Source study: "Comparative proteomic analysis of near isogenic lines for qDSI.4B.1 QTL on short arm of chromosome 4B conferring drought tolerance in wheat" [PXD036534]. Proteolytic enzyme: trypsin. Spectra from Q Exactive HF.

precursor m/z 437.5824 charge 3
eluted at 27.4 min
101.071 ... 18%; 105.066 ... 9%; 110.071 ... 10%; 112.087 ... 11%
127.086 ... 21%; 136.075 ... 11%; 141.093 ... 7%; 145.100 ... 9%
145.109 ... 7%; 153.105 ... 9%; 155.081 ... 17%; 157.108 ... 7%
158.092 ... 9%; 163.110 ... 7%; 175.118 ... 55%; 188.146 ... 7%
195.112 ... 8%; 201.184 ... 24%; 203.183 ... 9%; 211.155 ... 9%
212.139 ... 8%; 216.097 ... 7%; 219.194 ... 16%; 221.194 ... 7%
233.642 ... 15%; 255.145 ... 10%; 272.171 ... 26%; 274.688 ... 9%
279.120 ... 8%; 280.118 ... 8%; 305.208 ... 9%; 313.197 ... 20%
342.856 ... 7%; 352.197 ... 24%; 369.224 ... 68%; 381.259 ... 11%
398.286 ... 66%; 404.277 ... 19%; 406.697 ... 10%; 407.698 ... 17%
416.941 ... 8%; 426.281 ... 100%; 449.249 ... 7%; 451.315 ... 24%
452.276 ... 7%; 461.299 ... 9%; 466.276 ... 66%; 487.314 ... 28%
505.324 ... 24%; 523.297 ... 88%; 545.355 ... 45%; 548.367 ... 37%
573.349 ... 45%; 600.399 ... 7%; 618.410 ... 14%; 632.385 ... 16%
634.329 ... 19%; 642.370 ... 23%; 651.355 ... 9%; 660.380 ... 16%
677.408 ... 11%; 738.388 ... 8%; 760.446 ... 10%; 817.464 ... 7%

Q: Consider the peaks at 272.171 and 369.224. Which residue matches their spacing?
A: A gap of 97.053 fits proline (P), residue mass 97.053.

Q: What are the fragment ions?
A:
175.12 y1 +R
272.17 y2 +P
369.22 y3 +P
466.28 y4 +P
233.64 y4++
523.30 y5 +G
651.36 y6 +Q
738.39 y7 +S
313.20 b3 +RVG
426.28 b4 +I
573.35 b5 +F
660.38 b6 +S
157.11 y1-H2O
158.09 y1-NH3
255.15 y2-NH3
352.20 y3-NH3
449.25 y4-NH3
634.33 y6-NH3
642.37 b6-H2O
398.29 a4
545.36 a5
632.39 a6
127.09 internal GP-CO
155.08 internal GP
195.11 internal PP
216.10 internal SQ
101.07 imm. Q
112.09 imm. R-NH3

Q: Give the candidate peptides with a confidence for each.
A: {"RVGIFSQGPPPR": "99%"}

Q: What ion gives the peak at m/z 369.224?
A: The peak at m/z 369.224 comes from y3, that is, the last 3 residues (PPR), charge 1+.

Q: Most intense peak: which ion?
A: The ion b4 accounts for m/z 426.281: the first 4 residues (RVGI), charge 1+.

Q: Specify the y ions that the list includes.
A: y1, y2, y3, y4, y5, y6 and y7.

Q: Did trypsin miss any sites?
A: Yes, 1: after R1.